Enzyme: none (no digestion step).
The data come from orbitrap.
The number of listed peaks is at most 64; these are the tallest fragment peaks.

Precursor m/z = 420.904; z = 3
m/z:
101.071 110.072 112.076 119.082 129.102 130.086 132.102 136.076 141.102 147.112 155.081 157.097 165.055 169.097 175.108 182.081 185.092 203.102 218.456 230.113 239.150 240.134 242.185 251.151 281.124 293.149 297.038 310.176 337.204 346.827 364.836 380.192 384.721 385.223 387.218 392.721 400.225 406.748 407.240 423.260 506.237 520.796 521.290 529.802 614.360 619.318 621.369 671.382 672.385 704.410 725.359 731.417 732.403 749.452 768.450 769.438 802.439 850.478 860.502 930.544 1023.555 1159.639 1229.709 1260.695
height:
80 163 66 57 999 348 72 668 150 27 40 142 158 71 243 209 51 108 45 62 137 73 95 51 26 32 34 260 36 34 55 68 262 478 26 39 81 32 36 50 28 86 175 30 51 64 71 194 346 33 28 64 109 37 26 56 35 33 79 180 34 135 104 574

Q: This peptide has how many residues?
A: 10 residues.

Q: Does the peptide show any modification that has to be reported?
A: Nope.

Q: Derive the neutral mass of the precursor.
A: Taking the proton mass 1.00728 off the m/z and then multiplying by 3 gives 1259.690 Da.

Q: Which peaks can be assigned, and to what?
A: y1 (182.081); y2 (310.176); y3 (423.260); y5^2 (337.204); y6 (802.439); y7 (930.544); y8^2 (529.802); y9 (1159.639); y9^3 (387.218); b2 (203.102); b6 (725.359); y2-NH3 (293.149); y6-H2O^2 (392.721); y8-H2O^2 (520.796); y8-NH3^2 (521.290); b2-H2O (185.092); a2 (175.108); prec (1260.695); int(EHL) (380.192); Q immonium (101.071); H immonium (110.072); Y immonium (136.076)

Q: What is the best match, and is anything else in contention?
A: TTQKEHLLKY
Confidence in the match: 99%
Runners-up: none